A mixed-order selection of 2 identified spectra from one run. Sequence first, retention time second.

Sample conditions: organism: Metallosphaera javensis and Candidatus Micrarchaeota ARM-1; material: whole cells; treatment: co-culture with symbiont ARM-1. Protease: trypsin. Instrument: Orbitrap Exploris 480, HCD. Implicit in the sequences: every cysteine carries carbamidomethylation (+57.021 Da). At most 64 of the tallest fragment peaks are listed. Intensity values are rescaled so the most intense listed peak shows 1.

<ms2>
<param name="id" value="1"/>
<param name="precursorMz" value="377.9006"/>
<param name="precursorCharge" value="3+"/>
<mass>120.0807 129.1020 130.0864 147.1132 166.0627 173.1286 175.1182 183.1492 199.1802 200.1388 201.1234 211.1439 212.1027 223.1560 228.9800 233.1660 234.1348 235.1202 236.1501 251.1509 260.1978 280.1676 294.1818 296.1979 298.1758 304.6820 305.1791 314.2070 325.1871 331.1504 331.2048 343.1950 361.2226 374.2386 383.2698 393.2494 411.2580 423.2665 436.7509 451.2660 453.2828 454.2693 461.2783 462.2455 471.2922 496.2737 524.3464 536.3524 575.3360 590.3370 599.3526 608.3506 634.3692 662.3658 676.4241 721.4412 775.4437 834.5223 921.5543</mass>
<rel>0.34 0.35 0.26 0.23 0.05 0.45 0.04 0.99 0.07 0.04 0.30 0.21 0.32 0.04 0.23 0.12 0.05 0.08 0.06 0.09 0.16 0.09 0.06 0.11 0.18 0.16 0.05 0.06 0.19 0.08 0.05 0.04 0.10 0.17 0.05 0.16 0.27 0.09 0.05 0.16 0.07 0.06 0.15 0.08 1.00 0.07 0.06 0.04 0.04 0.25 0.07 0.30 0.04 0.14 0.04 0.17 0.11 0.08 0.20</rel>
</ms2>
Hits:
#1 PISLIHPNLK (99%)
Interpreted peaks: y1-H2O (129.1020), y1-NH3 (130.0864), y1 (147.1132), internal IS-CO (173.1286), a2 (183.1492), internal IS (201.1234), b2 (211.1439), internal PN (212.1027), internal IH-CO (223.1560), internal HP (235.1202), y4++ (236.1501), internal IH (251.1509), y2 (260.1978), b3-H2O (280.1676), internal ISL-H2O (296.1979), b3 (298.1758), y5++ (304.6820), internal ISL (314.2070), internal PNL (325.1871), b6++ (331.2048), y6++ (361.2226), y3 (374.2386), b4-H2O (393.2494), b4 (411.2580), b8++ (436.7509), internal SLIH (451.2660), y4-H2O (453.2828), y4-NH3 (454.2693), y8++ (461.2783), internal IHPN (462.2455), y4 (471.2922), b5 (524.3464), y5 (608.3506), y6 (721.4412), y7 (834.5223), y8 (921.5543)
RT (min): 34.9

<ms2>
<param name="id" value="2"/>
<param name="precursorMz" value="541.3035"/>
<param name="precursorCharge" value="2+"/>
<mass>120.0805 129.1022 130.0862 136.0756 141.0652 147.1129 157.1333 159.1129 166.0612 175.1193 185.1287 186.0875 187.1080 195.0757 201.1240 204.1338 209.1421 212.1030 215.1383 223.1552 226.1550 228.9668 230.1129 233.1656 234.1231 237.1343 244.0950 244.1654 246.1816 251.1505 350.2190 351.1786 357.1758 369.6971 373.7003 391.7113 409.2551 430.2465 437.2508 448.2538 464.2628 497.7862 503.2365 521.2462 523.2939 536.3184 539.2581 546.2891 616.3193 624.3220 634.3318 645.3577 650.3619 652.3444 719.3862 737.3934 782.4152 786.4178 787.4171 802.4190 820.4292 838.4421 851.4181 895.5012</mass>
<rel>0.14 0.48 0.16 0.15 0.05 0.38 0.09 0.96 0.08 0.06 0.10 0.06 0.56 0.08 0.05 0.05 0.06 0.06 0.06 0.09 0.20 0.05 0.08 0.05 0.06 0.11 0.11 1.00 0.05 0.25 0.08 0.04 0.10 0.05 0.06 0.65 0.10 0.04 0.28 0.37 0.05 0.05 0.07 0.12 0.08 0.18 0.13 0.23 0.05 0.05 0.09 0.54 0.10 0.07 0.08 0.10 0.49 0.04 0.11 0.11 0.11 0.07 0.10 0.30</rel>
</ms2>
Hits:
#1 SVLHVNSTPK (99%)
Interpreted peaks: y1-H2O (129.1022), y1-NH3 (130.0862), y1 (147.1129), a2 (159.1129), b2 (187.1080), internal LH-CO (223.1552), y2-H2O (226.1550), internal HV (237.1343), y2 (244.1654), internal LH (251.1505), internal VLH (350.2190), internal HVN (351.1786), y7++ (391.7113), a4 (409.2551), b4 (437.2508), y8++ (448.2538), internal LHVN (464.2628), y9++ (497.7862), b5 (536.3184), y5 (546.2891), y6 (645.3577), b6 (650.3619), b7-H2O (719.3862), b7 (737.3934), y7 (782.4152), b8-H2O (820.4292), b8 (838.4421), y8 (895.5012)
RT (min): 29.1